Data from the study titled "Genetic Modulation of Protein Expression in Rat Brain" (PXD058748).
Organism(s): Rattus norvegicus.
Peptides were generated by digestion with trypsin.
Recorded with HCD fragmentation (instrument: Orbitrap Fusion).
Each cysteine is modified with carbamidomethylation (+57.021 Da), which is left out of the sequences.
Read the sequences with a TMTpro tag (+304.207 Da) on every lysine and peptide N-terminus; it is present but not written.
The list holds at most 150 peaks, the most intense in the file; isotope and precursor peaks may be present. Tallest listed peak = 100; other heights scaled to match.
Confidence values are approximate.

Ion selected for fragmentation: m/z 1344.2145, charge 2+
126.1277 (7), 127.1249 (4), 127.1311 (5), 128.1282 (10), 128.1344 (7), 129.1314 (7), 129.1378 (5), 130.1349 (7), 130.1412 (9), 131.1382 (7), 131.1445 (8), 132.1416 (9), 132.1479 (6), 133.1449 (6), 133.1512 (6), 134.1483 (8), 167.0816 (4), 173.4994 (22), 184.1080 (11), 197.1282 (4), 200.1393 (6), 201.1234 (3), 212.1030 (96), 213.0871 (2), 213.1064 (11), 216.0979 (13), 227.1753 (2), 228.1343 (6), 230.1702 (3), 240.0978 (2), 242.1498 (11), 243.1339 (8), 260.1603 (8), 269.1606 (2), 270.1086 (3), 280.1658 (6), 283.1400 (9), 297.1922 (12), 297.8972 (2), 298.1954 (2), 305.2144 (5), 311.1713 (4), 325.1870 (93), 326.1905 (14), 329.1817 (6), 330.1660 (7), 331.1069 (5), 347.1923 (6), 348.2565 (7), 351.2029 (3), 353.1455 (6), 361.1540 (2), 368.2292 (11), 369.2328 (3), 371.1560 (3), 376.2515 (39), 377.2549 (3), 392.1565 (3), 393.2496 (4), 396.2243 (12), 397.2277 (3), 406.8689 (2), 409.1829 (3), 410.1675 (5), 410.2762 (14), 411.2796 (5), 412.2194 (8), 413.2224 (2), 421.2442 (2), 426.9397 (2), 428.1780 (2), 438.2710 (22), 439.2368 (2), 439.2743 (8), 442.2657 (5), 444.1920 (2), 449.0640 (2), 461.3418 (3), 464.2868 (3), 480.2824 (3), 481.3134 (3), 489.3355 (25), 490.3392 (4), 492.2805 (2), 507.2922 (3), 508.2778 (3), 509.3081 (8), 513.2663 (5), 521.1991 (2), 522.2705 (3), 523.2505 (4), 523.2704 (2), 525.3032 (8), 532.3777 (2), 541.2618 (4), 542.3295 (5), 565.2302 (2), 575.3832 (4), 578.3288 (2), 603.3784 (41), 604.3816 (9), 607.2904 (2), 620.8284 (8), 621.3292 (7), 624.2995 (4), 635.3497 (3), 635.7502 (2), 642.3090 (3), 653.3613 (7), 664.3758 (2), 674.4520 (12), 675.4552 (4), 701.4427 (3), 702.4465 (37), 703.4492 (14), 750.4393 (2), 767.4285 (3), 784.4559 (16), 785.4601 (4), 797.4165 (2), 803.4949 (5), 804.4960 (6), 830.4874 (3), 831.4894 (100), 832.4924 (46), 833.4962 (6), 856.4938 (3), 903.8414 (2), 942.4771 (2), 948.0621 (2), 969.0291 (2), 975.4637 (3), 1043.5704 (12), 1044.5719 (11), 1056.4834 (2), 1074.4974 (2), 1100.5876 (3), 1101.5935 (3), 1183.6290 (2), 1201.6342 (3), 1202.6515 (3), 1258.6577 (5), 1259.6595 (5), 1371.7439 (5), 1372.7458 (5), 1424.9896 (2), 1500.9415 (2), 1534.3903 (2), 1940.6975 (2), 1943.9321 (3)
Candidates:
- ALNVEPDGTGLTCSLAPNILSQL, probability 99%
Chemical formula: C110[13C]7H196N28[15N]2O39S
Calculated mass: 2686.4172 Da
Explained intensity: 66%
Backbone bonds with an ion: 13 of 22
Organism: Rattus norvegicus
Observed mass: 2686.414 Da
Order not fixed by the main ion series: P6-D7, T12-A16, P17-L20, Q22-L23
Peak assignments: 260.1603 -> y2 | 347.1923 -> y3 | 784.4559 -> y7 | 376.2515 -> b1 | 489.3355 -> b2 | 603.3784 -> b3 | 702.4465 -> b4 | 831.4894 -> b5 | 1043.5704 -> b7 | 1100.5876 -> b8 | 1201.6342 -> b9 | 1258.6577 -> b10 | 1371.7439 -> b11 | 242.1498 -> y2-18 | 243.1339 -> y2-17 | 329.1817 -> y3-18 | 330.1660 -> y3-17 | 442.2657 -> y4-18 | 767.4285 -> y7-17 | 1183.6290 -> b9-18 | 348.2565 -> a1 | 461.3418 -> a2 | 575.3832 -> a3 | 674.4520 -> a4 | 803.4949 -> a5 | 216.0979 -> GTG internal | 270.1086 -> PDG internal | 283.1400 -> APN internal | 325.1870 -> PNI internal | 361.1540 -> CSL internal | 371.1560 -> PDGT internal | 396.2243 -> LAPN internal | 428.1780 -> PDGTG internal | 438.2710 -> PNIL internal | 525.3032 -> PNILS internal | 541.2618 -> PDGTGL internal | 653.3613 -> PNILSQ internal | 305.2144 -> cleaved tag | 126.1277 -> reporter | 127.1249 -> reporter | 127.1311 -> reporter | 128.1282 -> reporter | 128.1344 -> reporter | 129.1314 -> reporter | 129.1378 -> reporter | 130.1349 -> reporter | 130.1412 -> reporter | 131.1382 -> reporter | 131.1445 -> reporter | 132.1416 -> reporter | 132.1479 -> reporter | 133.1449 -> reporter | 133.1512 -> reporter | 134.1483 -> reporter | 326.1905 -> PNI internal isotope | 377.2549 -> b1 isotope | 397.2277 -> LAPN internal isotope | 439.2743 -> PNIL internal isotope | 490.3392 -> b2 isotope | 604.3816 -> b3 isotope | 675.4552 -> a4 isotope | 703.4492 -> b4 isotope | 785.4601 -> y7 isotope | 832.4924 -> b5 isotope | 833.4962 -> b5 2nd isotope | 1044.5719 -> b7 isotope | 1101.5935 -> b8 isotope | 1259.6595 -> b10 isotope | 1372.7458 -> b11 isotope